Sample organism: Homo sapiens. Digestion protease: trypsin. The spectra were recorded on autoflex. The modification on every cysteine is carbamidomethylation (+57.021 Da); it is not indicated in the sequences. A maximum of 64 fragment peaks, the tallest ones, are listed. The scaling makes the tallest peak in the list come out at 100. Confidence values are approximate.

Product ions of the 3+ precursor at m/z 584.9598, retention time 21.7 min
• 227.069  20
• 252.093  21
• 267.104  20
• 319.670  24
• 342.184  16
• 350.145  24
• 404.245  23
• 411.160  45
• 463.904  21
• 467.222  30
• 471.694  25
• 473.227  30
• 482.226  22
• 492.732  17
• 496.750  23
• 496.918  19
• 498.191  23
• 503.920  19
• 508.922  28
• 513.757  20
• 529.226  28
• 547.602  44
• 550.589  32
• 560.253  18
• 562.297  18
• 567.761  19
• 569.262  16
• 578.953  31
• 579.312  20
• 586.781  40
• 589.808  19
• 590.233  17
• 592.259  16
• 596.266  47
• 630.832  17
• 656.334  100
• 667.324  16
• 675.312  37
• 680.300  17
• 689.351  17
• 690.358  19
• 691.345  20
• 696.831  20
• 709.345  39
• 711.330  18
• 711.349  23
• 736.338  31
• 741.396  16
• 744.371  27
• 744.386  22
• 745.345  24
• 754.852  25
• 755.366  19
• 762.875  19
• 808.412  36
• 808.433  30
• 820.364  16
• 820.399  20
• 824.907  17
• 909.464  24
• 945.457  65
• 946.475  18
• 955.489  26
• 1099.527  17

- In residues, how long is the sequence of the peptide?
  16 residues.

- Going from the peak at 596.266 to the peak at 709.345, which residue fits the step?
  The peaks are 113.079 apart, matching leucine or isoleucine (L/I) with residue mass 113.084.

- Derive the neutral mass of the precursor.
  Taking the proton mass 1.00728 off the m/z and then multiplying by 3 gives 1751.858 Da.

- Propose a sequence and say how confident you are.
  LDEHTLVTTSHDASVK [0.99]

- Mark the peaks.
    404.245 y4
  656.334 y6 +HD
  945.457 y9 +TTS
  473.227 y9^2
  579.312 y11^2 +LV
  762.875 y14^2 +EHT
  508.922 y14^3
  820.399 y15^2 +D
  596.266 b5
  709.345 b6 +L
  808.412 b7 +V
  909.464 b8 +T
  675.312 b12^2
  319.670 y6-18^2
  513.757 y10-18^2
  689.351 y13-18^2
  691.345 b6-18
  496.750 b9-18^2
  745.345 b14-18^2
  578.953 precursor-18^3
  411.160 int(SHDA)